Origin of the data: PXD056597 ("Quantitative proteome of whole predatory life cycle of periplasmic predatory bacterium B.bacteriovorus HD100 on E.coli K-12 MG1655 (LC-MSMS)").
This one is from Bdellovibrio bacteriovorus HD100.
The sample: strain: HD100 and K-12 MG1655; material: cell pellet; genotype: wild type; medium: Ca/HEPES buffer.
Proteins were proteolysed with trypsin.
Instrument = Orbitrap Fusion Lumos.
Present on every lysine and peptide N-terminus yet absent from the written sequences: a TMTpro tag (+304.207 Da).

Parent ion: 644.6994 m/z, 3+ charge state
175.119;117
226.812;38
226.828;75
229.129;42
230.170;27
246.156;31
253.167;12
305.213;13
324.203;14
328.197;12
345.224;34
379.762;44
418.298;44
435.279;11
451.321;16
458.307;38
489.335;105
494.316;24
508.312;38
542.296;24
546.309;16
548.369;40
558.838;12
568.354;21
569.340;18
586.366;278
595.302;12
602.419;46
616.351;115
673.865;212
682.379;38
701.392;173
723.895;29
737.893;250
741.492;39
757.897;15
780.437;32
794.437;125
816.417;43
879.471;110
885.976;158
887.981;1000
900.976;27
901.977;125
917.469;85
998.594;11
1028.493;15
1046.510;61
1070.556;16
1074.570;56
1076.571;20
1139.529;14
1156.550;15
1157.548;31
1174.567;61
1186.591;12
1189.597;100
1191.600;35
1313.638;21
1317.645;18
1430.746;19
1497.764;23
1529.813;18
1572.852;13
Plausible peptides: {"LALRQETDDQLVAR": 0.99}
PTMs: only the fixed ones | Molecular formula: C76[13C]7H143N23[15N]2O27 | Monoisotopic mass: 1931.0761 Da | Precursor error: +0.2 ppm | Bond coverage: 13 of 13 | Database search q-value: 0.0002 | Protein match: Uncharacterized protein (Bd2744, Q6MJM8) | Taxon: Bdellovibrio bacteriovorus | Neutral mass: 1931.076 Da | Order not fixed by the main ion series: none
What each peak is: y1 at 175.119, y2 at 246.156, y3 at 345.224, y4 at 458.307, y5 at 586.366, y6 at 701.392, y7 at 816.417, y8 at 917.469, y9 at 1046.510, y10 at 1174.567, y13++ at 757.897, b1 at 418.298, b2 at 489.335, b3 at 602.419, b4++ at 379.762, b6++ at 508.312, b7++ at 558.838, b8++ at 616.351, b9++ at 673.865, b10++ at 737.893, b11++ at 794.437, y2-NH3 at 229.129, y3-NH3 at 328.197, y5-NH3 at 569.340, y9-H2O at 1028.493, y10-H2O at 1156.550, y10-NH3 at 1157.548, y11-NH3 at 1313.638, y13-NH3 at 1497.764, b4-NH3 at 741.492, b5-NH3++ at 435.279, b6-NH3 at 998.594, intact tag at 305.213